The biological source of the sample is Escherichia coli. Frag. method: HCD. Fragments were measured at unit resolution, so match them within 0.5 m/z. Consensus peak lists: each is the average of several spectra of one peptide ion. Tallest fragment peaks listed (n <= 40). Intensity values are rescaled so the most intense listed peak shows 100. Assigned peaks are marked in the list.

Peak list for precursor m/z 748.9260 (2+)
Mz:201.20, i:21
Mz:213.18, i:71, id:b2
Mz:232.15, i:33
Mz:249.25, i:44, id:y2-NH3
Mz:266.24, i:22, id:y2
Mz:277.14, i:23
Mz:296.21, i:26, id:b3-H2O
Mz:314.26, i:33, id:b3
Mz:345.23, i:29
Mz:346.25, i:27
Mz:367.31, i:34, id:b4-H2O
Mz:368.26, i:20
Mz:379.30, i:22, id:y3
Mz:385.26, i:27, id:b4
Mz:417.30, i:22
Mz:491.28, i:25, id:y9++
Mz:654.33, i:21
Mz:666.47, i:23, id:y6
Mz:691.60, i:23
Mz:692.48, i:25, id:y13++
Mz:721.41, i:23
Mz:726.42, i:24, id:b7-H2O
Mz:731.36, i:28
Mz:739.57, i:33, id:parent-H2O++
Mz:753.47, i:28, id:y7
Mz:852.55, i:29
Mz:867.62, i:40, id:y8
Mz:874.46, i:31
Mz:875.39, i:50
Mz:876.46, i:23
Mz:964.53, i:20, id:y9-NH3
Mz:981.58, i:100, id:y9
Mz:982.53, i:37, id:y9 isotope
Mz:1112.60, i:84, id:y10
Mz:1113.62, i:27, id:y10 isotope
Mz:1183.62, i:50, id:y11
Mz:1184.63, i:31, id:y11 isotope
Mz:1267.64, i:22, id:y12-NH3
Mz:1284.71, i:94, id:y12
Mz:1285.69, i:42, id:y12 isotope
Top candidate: LVTAMNNSSSLLL(+6.02)K, secure
Elemental formula: C58[13C]6H115N17O21S; Theoretical neutral mass: 1495.8375 Da; Bond coverage: 10 of 13; Source protein: Sensor histidine kinase RcsC (rcsC, P0DMC5); Position in protein: 507-520; Taxon: Escherichia coli; Stretches of unproven order: S9-L11, L13-K14